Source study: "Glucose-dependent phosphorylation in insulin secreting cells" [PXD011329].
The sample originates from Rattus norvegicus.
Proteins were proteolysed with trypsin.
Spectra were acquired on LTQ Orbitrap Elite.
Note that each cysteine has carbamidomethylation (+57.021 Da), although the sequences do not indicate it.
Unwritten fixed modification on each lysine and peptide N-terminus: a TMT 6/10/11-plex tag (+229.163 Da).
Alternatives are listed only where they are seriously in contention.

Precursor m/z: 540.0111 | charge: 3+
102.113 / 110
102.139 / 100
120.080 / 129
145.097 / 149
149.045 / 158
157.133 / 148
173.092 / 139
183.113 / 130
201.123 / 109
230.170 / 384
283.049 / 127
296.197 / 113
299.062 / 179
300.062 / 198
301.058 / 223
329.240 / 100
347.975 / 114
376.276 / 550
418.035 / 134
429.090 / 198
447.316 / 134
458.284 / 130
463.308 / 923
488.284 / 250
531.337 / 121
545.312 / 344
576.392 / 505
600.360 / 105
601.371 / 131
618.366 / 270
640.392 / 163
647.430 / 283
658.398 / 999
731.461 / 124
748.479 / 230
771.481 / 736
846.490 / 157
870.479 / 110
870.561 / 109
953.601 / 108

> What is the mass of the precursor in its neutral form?
1617.011 Da, which is the difference m/z − 1.00728 multiplied by 3.

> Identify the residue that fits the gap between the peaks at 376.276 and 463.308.
Difference 87.032, in line with serine (S) (residue mass 87.032).

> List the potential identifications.
VESLLVTAISK
How sure: near certain

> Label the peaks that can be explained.
b4 (658.40) | y2 (463.31) | b5 (771.48) | y1 (376.28) | y3 (576.39) | whole tag (230.17) | b3 (545.31) | y4 (647.43) | y5 (748.48) | b4-H2O (640.39) | internal-TA-CO (145.10) | internal-TA (173.09) | internal-SL-H2O (183.11) | b2 (458.28) | internal-SL (201.12) | b1 (329.24)

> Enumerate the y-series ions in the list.
y1, y2, y3, y4 and y5.

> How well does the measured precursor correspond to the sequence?
Since the calculated m/z is 540.0112, the error works out to -0.2 ppm.